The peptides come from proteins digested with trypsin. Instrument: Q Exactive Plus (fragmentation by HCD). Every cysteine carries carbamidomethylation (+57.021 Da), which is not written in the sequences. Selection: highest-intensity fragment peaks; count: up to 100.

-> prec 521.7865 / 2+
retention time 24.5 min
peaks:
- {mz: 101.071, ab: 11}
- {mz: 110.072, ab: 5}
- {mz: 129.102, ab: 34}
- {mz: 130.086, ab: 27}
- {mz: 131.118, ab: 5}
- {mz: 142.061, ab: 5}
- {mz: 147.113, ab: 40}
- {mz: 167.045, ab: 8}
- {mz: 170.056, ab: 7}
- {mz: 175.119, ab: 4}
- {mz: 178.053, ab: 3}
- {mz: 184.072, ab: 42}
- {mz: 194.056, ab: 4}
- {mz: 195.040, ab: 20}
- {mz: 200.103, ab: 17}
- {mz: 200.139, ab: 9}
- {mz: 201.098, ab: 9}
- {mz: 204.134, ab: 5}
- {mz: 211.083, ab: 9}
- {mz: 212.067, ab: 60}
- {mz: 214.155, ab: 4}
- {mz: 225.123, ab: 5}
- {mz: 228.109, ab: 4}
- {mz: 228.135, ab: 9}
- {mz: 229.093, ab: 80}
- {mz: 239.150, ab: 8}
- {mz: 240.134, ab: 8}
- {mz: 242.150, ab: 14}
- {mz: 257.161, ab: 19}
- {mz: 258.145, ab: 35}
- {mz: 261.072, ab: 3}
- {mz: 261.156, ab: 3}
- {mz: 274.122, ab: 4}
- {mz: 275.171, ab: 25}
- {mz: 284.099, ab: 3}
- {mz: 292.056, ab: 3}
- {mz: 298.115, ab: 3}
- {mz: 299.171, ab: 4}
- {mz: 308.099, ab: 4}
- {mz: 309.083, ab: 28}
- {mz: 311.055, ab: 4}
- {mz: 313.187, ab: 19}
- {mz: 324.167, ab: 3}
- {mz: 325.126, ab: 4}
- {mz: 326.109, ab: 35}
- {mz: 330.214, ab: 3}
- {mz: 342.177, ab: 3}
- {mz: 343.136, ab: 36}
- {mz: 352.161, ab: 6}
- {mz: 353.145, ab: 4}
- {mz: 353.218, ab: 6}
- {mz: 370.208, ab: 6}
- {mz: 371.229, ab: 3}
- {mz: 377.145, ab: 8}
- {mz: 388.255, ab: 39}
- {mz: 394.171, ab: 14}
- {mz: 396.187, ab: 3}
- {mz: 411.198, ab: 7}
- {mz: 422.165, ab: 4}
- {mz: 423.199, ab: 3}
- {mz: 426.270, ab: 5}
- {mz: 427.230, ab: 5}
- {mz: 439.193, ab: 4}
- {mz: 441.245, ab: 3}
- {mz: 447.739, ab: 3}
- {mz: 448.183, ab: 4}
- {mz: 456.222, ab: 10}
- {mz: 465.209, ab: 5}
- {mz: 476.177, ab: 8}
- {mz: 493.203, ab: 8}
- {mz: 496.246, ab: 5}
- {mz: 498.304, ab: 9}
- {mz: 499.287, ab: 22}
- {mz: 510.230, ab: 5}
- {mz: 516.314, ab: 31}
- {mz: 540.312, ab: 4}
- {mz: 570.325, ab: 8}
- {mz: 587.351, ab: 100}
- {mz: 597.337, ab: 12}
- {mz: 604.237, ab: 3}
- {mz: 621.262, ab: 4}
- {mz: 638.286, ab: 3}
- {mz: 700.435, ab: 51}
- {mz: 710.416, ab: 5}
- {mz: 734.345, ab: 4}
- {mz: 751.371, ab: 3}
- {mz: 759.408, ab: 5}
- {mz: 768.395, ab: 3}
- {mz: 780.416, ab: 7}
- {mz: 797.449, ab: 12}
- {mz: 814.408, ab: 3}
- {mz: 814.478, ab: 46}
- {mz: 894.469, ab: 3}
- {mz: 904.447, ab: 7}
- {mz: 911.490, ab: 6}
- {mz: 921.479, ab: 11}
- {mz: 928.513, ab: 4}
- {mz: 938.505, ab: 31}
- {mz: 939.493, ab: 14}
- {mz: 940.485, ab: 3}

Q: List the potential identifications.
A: NNNLAQLQK
P(correct): 99%

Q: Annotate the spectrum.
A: Q immonium 101.071, y1-H2O 129.102, y1-NH3 130.086, y1 147.113, internal AQ 200.103, internal NL-CO 200.139, a2 201.098, b2-H2O 211.083, b2-NH3 212.067, internal QL-CO 214.155, internal NL 228.135, b2 229.093, internal QL 242.150, y2-H2O 257.161, y2-NH3 258.145, y2 275.171, internal NLA 299.171, internal LAQ 313.187, b3-H2O 325.126, b3-NH3 326.109, internal NNL 342.177, b3 343.136, internal QLQ 370.208, y3-NH3 371.229, y3 388.255, internal LAQL 426.270, internal NLAQ 427.230, b4-NH3 439.193, internal AQLQ 441.245, b4 456.222, y4-H2O 498.304, y4-NH3 499.287, b5-NH3 510.230, y4 516.314, y5-NH3 570.325, y5 587.351, b6-NH3 638.286, y6 700.435, b7-NH3 751.371, b7 768.395, y7-NH3 797.449, y7 814.478, y8-NH3 911.490, y8 928.513

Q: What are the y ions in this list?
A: y1, y2, y3, y4, y5, y6, y7 and y8.